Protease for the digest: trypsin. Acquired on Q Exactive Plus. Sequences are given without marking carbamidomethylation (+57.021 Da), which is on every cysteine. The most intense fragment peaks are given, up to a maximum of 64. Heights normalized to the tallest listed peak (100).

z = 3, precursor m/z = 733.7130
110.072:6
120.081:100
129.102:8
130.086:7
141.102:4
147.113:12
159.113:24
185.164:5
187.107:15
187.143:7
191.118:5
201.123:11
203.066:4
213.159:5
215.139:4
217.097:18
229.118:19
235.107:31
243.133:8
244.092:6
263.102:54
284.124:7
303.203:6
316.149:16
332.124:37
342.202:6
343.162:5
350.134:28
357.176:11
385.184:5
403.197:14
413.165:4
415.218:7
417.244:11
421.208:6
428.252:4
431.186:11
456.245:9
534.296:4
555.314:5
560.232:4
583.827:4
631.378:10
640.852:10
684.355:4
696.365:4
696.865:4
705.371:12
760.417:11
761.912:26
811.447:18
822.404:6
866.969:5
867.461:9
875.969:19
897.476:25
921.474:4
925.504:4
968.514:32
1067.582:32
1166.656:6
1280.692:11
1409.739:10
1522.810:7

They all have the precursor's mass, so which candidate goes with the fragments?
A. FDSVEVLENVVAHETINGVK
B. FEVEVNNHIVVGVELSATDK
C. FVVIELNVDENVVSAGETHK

A, which is FDSVEVLENVVAHETINGVK.

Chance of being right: 99%
Labelled peaks: 120.081 -> immonium F, 263.102 -> b2, 332.124 -> b3-H2O, 968.514 -> y9, 1067.582 -> y10, 235.107 -> a2, 350.134 -> b3, 761.912 -> y14^2, 897.476 -> y8, 159.113 -> internal-SV-CO, 875.969 -> y16^2, 229.118 -> internal-VE, 811.447 -> y15^2, 316.149 -> internal-SVE, 187.107 -> internal-SV, 147.113 -> y1, 705.371 -> y13^2, 357.176 -> internal-LEN, 1280.692 -> y12, 201.123 -> internal-VE-CO, 760.417 -> y7, 417.244 -> y4, 1409.739 -> y13, 640.852 -> y12^2, 631.378 -> y6, 456.245 -> internal-VLEN, 867.461 -> y16-NH3^2, 129.102 -> y1-H2O, 243.133 -> internal-LE, 1522.810 -> y14, 130.086 -> y1-NH3, 187.143 -> internal-TI-CO, 415.218 -> internal-SVEV, 110.072 -> immonium H, 303.203 -> y3, 1166.656 -> y11, 342.202 -> internal-EVL, 244.092 -> internal-EN, 185.164 -> internal-VL-CO, 213.159 -> internal-VL, 343.162 -> internal-ENV, 866.969 -> y16-H2O^2, 696.865 -> y13-NH3^2, 696.365 -> y13-H2O^2, 925.504 -> y17^2, 215.139 -> internal-TI, 203.066 -> internal-DS, 534.296 -> y10^2, 560.232 -> b5-H2O, 583.827 -> y11^2